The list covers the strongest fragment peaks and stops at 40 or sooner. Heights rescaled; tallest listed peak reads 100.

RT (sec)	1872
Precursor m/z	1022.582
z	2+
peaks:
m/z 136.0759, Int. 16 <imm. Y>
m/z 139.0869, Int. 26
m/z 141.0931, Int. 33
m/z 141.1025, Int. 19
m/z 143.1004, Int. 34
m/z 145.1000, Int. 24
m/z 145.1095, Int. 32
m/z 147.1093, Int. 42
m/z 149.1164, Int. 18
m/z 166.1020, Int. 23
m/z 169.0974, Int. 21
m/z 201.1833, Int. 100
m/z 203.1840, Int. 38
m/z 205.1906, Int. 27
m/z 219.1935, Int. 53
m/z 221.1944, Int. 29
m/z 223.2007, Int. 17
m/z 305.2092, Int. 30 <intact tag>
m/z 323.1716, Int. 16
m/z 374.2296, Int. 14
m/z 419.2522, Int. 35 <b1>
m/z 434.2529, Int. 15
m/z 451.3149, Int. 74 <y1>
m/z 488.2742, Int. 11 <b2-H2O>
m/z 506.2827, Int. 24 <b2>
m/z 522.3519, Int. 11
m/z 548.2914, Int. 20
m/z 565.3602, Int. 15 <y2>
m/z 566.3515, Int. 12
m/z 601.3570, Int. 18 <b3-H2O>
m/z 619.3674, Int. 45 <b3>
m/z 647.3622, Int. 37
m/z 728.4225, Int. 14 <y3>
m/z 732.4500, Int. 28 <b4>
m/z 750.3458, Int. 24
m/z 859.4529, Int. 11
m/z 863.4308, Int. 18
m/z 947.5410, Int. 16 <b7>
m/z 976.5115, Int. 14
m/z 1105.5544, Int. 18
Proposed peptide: (itraq8)-NSLISGAAQAVYNK(itraq8)
Estimated probability: 0.99
Calculated monoisotopic mass: 2043.1574 Da
Bond coverage: 8 of 13
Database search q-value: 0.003
Protein match: Phycocyanin alpha subunit (cpcA1, B0JHB6)
Protein positions: 49-62
Species: Microcystis aeruginosa
Neutral mass: 2043.149 Da
Order not fixed by the main ion series: S5-A7, A8-V11

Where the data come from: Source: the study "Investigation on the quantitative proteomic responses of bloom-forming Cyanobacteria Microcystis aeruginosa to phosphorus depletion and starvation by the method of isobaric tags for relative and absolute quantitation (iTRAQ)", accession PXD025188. Sample source (organism): Microcystis aeruginosa. Conditions of this sample: strain: FACHB-905; material: cells; medium: BG-11 with varied phosphorus; time: 7 days; mixed conditions: phosphorus 5.4 mg/L (2 replicates), 0.054 mg/L (3 replicates), 0 mg/L (3 replicates); fraction: SCX fraction 6. Proteolytic enzyme: trypsin. Tandem mass spectra were obtained on Q Exactive HF by means of HCD fragmentation.